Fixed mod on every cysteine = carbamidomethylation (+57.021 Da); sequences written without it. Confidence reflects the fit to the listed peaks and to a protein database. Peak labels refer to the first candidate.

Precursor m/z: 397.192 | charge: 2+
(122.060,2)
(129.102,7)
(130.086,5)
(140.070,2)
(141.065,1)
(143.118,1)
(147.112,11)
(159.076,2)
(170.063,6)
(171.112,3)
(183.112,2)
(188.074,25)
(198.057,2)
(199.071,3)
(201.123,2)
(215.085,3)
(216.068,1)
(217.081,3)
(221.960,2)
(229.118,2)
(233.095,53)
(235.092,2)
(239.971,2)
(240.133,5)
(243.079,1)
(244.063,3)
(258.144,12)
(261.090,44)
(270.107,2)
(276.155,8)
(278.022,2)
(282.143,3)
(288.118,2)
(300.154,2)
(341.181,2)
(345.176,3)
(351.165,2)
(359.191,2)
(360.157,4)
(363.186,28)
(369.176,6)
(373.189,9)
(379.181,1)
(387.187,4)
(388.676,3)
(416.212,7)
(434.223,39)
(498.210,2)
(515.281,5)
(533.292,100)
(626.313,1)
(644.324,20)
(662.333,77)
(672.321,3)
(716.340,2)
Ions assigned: {"y1": 147.112, "y2": 276.155, "y3": 363.186, "y4": 434.223, "y5": 533.292, "y6": 662.333, "b2": 261.090, "b3": 360.157, "y1-H2O": 129.102, "y1-NH3": 130.086, "y2-H2O": 258.144, "y3-H2O": 345.176, "y4-H2O": 416.212, "y5-H2O": 515.281, "y6-H2O": 644.324, "b2-H2O": 243.079, "a2": 233.095, "prec-NH3^2+": 388.676, "AS-H2O internal": 141.065, "VA-CO internal": 143.118, "AS internal": 159.076, "VA internal": 171.112, "SE-H2O internal": 199.071, "EV-CO internal": 201.123, "SE internal": 217.081, "EV internal": 229.118, "ASE-H2O internal": 270.107, "EVA-H2O internal": 282.143, "ASE internal": 288.118, "EVA internal": 300.154, "EVAS internal": 387.187}
Candidate sequences:
- MEVASEK (99%)
Calculated monoisotopic mass: 792.3688 Da | Matched intensity: 84% | From protein: Nuclear pore complex protein Nup50 (NUP50, Q9UKX7) | Species: Homo sapiens | Measured neutral mass: 792.369 Da | Order not fixed by the main ion series: none

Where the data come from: Source organism: Homo sapiens. Protease: trypsin. Precursors were fragmented using HCD.